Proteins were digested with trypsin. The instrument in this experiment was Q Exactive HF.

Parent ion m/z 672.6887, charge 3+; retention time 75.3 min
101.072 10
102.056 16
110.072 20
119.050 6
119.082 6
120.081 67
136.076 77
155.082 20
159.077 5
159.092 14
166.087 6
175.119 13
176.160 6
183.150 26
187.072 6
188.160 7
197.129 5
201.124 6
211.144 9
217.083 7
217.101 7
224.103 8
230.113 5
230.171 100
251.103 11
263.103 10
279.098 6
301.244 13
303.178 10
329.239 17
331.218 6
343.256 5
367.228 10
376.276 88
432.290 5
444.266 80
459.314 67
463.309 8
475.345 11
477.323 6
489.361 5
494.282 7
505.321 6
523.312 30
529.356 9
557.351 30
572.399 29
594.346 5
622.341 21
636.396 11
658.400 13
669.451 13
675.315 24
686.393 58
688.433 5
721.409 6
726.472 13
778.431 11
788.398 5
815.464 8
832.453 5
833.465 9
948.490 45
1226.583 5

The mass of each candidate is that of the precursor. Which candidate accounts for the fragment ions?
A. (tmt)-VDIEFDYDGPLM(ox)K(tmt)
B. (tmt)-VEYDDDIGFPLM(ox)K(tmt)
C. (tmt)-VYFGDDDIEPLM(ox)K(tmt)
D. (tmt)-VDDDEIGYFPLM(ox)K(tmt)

A, which is (tmt)-VDIEFDYDGPLM(ox)K(tmt). For the b and y ions, the match counts are 11 for A, 5 for B, 5 for C and 6 for D.

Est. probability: 99%
Peak annotations: 376.276 -> y_1 +K(tmt), 523.312 -> y_2 +M(ox), 636.396 -> y_3 +L, 367.228 -> y_4++ +P, 329.239 -> b_1 +(tmt)-V, 444.266 -> b_2 +D, 557.351 -> b_3 +I, 686.393 -> b_4 +E, 833.465 -> b_5 +F, 948.490 -> b_6 +D, 1226.583 -> b_8 +YD, 459.314 -> y_2-CH4SO, 572.399 -> y_3-CH4SO, 669.451 -> y_4-CH4SO, 726.472 -> y_5-CH4SO, 301.244 -> a_1, 529.356 -> a_3, 658.400 -> a_4, 155.082 -> internal-GP, 183.150 -> internal-PL-CO, 211.144 -> internal-PL, 251.103 -> internal-DY-CO, 263.103 -> internal-FD, 279.098 -> internal-DY, 102.056 -> imm. E, 120.081 -> imm. F, 136.076 -> imm. Y, 230.171 -> intact tag